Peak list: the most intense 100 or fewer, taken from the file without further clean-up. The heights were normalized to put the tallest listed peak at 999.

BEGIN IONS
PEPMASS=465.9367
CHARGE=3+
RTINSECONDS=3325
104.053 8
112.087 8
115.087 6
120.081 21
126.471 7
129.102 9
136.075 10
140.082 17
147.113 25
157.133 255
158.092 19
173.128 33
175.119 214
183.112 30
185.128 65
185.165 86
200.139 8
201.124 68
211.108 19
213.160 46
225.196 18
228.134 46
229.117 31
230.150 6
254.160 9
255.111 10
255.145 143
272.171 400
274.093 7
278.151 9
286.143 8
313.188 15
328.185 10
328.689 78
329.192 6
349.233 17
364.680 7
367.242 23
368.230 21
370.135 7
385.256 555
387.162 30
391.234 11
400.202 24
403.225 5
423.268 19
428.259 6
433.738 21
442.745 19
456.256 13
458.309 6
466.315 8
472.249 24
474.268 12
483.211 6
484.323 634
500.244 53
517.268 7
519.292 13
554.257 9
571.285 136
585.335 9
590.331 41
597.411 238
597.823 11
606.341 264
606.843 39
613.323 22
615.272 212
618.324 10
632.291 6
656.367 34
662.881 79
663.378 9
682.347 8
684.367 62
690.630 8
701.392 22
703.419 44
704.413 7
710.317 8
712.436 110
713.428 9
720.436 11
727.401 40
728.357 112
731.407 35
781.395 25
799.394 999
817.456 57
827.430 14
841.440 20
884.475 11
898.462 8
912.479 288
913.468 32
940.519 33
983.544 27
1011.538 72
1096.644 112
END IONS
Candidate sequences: {"ALDRDIDLVIPR": "99%"}
Mods: none
Chemical formula: C61H106N18O19
Monoisotopic mass: 1394.7882 Da
Error: +0.1 ppm
Explained intensity: 78%
Bonds covered: 11 of 11
Protein: glutamate-5-semialdehyde dehydrogenase (SMACR_08386, A0A8S8ZL34)
Residues: 198-209
Protein's organism: Sordaria macrospora
Measured neutral mass: 1394.788 Da
Matched peaks:
m/z 112.087: imm. R-NH3
m/z 157.133: a2
m/z 158.092: y1-NH3
m/z 175.119: y1
m/z 185.128: b2
m/z 185.165: internal-LV-CO
m/z 201.124: internal-LD-CO
m/z 213.160: internal-LV
m/z 229.117: internal-LD
m/z 254.160: y2-H2O
m/z 255.145: y2-NH3
m/z 272.171: y2
m/z 286.143: b5 2+
m/z 328.185: internal-DLV
m/z 368.230: y3-NH3
m/z 385.256: y3
m/z 387.162: internal-DRD
m/z 400.202: b7 2+
m/z 428.259: a4
m/z 456.256: b4
m/z 466.315: y4-H2O
m/z 484.323: y4
m/z 500.244: internal-LDRD
m/z 554.257: b5-NH3
m/z 571.285: b5
m/z 597.411: y5
m/z 597.823: y10-NH3 2+
m/z 606.341: y10 2+
m/z 606.843: y10 2+ iso1
m/z 662.881: y11 2+
m/z 663.378: y11 2+ iso1
m/z 684.367: b6
m/z 712.436: y6
m/z 799.394: b7
m/z 912.479: b8
m/z 1011.538: b9
m/z 1096.644: y9

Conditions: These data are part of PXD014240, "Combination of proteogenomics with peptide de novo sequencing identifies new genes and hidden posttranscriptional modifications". Sample source (organism): Sordaria macrospora. Experimental condition: strain: R19027 (wild type); genotype: wild type; genome: PRJNA391581; material: mycelium; time: 7 days; medium: BMM liquid medium; method: trypsin digestion, pH 8. Enzyme: trypsin.